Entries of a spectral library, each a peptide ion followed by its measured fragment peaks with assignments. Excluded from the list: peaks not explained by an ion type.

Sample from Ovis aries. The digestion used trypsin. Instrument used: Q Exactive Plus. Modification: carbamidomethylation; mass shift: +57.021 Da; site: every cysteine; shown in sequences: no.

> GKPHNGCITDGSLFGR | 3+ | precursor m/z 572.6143
120.081(28) "immonium F"
133.043(16) "immonium C(cam)"
158.092(28) "y1-NH3"
169.097(9) "b2-NH3"
175.119(100) "y1"
186.124(22) "b2"
232.140(10) "y2"
240.135(9) "GSL-H2O internal"
258.145(9) "GSL internal"
349.160(8) "PHN internal"
362.179(13) "y3-NH3"
376.168(6) "b7²⁺"
379.209(31) "y3"
420.234(8) "b4"
492.296(24) "y4"
554.270(8) "y10-H2O²⁺"
566.213(20) "PHNGC internal"
579.327(16) "y5"
636.346(99) "y6"
679.294(11) "PHNGCI internal"
733.360(6) "y7-H2O"
751.371(78) "y7"
834.418(11) "y8-H2O"
852.420(66) "y8"
864.408(7) "b8"
965.502(8) "y9"
Assignment confidence: 0.99

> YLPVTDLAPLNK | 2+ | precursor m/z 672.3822
129.102(20) "y1-H2O"
130.086(8) "y1-NH3"
136.076(100) "immonium Y"
147.113(11) "y1"
169.097(3) "AP internal"
169.133(72) "PV-CO internal"
173.128(4) "VT-CO internal"
183.113(7) "VT-H2O internal"
183.149(4) "LP-CO internal"
197.128(31) "PV internal"
201.123(13) "VT internal"
211.144(8) "LP internal"
217.081(4) "TD internal"
229.118(4) "DL internal"
244.128(5) "y2-NH3"
249.160(45) "a2"
261.156(22) "y2"
277.154(12) "b2"
280.166(4) "PVT-H2O internal"
298.175(10) "PVT internal"
325.187(9) "PLN internal"
330.166(7) "TDL internal"
374.242(3) "y3"
397.207(2) "DLAP internal"
401.201(5) "TDLA internal"
413.202(19) "PVTD internal"
436.253(2) "y8²⁺"
454.267(9) "y4-NH3"
455.264(3) "b4-H2O"
471.292(88) "y4"
525.300(5) "y5-NH3"
526.288(8) "PVTDL internal"
534.311(6) "y10²⁺"
542.329(17) "y5"
597.322(12) "PVTDLA internal"
655.418(12) "y6"
770.441(10) "y7"
853.467(2) "y8-H2O"
854.460(4) "y8-NH3"
871.488(48) "y8"
970.560(12) "y9"
1067.610(15) "y10"
Assignment confidence: 0.99

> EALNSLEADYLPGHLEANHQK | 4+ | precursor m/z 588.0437
173.092(13) "a2"
173.128(15) "SL-CO internal"
183.076(10) "b2-H2O"
183.112(6) "SL-H2O internal"
184.072(5) "NS-H2O internal"
187.071(7) "AD internal"
195.088(8) "GH internal"
201.087(15) "b2"
201.123(17) "SL internal"
202.082(14) "NS internal"
215.139(8) "LE-CO internal"
228.134(14) "LN internal"
243.134(7) "LE internal"
251.102(25) "DY-CO internal"
251.149(7) "HL internal"
257.161(10) "y2-H2O"
258.145(13) "y2-NH3"
275.171(12) "y2"
279.097(15) "DY internal"
292.140(23) "PGH internal"
296.161(8) "b3-H2O"
297.156(11) "LNS-H2O internal"
298.103(10) "EAD-H2O internal"
314.170(7) "b3"
315.166(15) "LNS internal"
316.113(10) "EAD internal"
330.166(5) "SLE internal"
350.135(18) "ADY internal"
405.225(11) "LPGH internal"
410.201(8) "b4-H2O"
412.229(13) "y3"
444.209(5) "NSLE internal"
488.751(21) "y8²⁺"
497.235(35) "b5-H2O"
509.248(5) "y4-NH3"
515.245(21) "b5"
517.262(12) "y9²⁺"
526.274(7) "y4"
534.266(11) "PGHLE internal"
556.784(11) "y10-H2O²⁺"
557.273(20) "y10-NH3²⁺"
565.789(100) "y10²⁺"
597.311(16) "y5"
605.302(8) "PGHLEA internal"
610.321(8) "b6-H2O"
611.308(7) "b6-NH3"
622.331(19) "y11²⁺"
628.333(6) "b6"
708.348(6) "y6-H2O"
726.353(34) "y6"
740.351(5) "b7-NH3"
757.374(5) "b7"
761.373(6) "y13²⁺"
796.891(6) "y14²⁺"
822.412(10) "y7-NH3"
839.437(34) "y7"
976.494(11) "y8"
1033.518(15) "y9"
1113.548(17) "y10-NH3"
1130.571(80) "y10"
Assignment confidence: 0.99

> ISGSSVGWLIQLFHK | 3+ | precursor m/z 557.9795
120.081(100) "immonium F"
129.102(24) "y1-H2O"
130.086(26) "y1-NH3"
145.059(20) "SG internal"
147.112(20) "y1"
159.091(41) "immonium W"
173.128(45) "a2"
183.112(19) "b2-H2O"
187.107(16) "SV internal"
201.123(35) "b2"
242.151(17) "IQ internal"
244.106(22) "GW internal"
266.160(41) "y2-H2O"
284.170(48) "y2"
285.133(20) "FH internal"
357.188(16) "GWL internal"
431.239(22) "y3"
544.326(25) "y4"
672.381(28) "y5"
785.463(54) "y6"
898.547(68) "y7"
1141.647(92) "y9"
Assignment confidence: 0.99

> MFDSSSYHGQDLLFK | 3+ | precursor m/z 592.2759
129.102(63) "y1-H2O"
130.086(38) "y1-NH3"
136.076(58) "immonium Y"
147.113(73) "y1"
251.121(100) "a2"
276.168(30) "y2-H2O"
279.116(7) "b2"
294.181(62) "y2"
301.114(6) "GQD internal"
407.267(14) "y3"
438.174(14) "HGQD internal"
479.263(9) "y8²⁺"
520.350(15) "y4"
635.379(8) "y5"
691.340(8) "y12²⁺"
748.852(9) "y13²⁺"
820.455(45) "y7"
957.523(26) "y8"
1120.567(8) "y9"
1207.595(7) "y10"
Assignment confidence: 0.99